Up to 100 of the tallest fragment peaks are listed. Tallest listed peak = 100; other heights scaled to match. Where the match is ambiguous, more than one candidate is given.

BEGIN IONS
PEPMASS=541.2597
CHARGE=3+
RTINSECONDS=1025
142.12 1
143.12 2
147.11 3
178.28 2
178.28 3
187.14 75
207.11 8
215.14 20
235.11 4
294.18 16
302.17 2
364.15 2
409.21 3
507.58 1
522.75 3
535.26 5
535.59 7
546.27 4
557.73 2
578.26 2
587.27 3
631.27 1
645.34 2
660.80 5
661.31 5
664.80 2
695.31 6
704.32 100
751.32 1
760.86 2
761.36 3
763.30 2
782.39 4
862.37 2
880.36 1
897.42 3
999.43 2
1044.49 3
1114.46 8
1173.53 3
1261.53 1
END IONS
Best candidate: TISFEFDHVHDFK
P(correct): 99%
Modifications: none
Elemental formula: C76H104N18O22
Calculated monoisotopic mass: 1620.7573 Da
Precursor error: +0.0 ppm
Explained intensity: 91%
Precursor neutral mass: 1620.757 Da
Assignments:
y(11)²⁺: 704.32
a(2): 187.14
b(2): 215.14
y(2): 294.18
int(SF-CO): 207.11
precursor-H2O³⁺ 13C: 535.59
y(11)-H2O²⁺: 695.31
precursor-H2O³⁺: 535.26
y(10)²⁺: 660.80
y(10)²⁺ 13C: 661.31
y(4): 546.27
int(SF): 235.11
y(6): 782.39
y(8): 1044.49
y(9)²⁺: 587.27
y(1): 147.11
y(8)²⁺: 522.75
y(3): 409.21
y(7): 897.42
y(12)²⁺ 13C: 761.36
y(9): 1173.53
b(11)²⁺: 664.80
y(9)-H2O²⁺: 578.26
int(SFE): 364.15
y(5): 645.34
y(12)²⁺: 760.86
b(3): 302.17
y(12)³⁺: 507.58

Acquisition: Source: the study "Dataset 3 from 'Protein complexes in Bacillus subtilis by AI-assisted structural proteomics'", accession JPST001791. The sample was taken from Bacillus subtilis subsp. subtilis str. 168. Conditions of this sample: strain: 168; material: cells, soluble proteome; treatment: in-cell crosslinking with DSSO; extract: crosslinked peptides enriched by cation exchange and size exclusion chromatography. Protease for the digest: trypsin. MS/MS acquired on Orbitrap Fusion Lumos.